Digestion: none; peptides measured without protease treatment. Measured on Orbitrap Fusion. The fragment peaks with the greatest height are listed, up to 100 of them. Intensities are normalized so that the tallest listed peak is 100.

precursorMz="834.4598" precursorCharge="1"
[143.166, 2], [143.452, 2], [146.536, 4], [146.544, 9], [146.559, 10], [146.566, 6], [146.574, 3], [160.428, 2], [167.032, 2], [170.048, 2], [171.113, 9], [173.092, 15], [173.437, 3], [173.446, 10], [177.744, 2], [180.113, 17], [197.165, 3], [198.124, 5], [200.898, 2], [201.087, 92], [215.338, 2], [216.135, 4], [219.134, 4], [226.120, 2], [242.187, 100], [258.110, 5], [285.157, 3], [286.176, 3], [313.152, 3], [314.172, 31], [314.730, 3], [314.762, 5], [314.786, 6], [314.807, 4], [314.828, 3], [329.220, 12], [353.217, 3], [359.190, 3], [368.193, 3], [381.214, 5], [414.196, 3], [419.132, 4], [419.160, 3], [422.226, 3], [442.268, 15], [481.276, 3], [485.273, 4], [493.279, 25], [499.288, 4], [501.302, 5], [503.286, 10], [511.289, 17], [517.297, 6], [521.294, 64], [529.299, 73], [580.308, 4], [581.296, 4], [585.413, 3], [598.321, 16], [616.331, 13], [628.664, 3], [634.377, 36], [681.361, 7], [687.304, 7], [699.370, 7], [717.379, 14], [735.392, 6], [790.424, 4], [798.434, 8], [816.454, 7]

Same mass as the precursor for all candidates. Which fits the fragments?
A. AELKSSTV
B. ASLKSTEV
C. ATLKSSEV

Answer: A (AELKSSTV). b and y ions matched to peaks: 9 for A, 1 for B and 4 for C.

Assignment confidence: 99%
Matched peaks:
219.134  y2 +TV
521.294  y5 +KSS
634.377  y6 +L
201.087  b2 +AE
314.172  b3 +L
442.268  b4 +K
529.299  b5 +S
616.331  b6 +S
717.379  b7 +T
503.286  y5-H2O
511.289  b5-H2O
598.321  b6-H2O
699.370  b7-H2O
173.092  a2
286.176  a3
501.302  a5
816.454  precursor-H2O
198.124  KS-H2O internal
216.135  KS internal
242.187  LK internal
329.220  LKS internal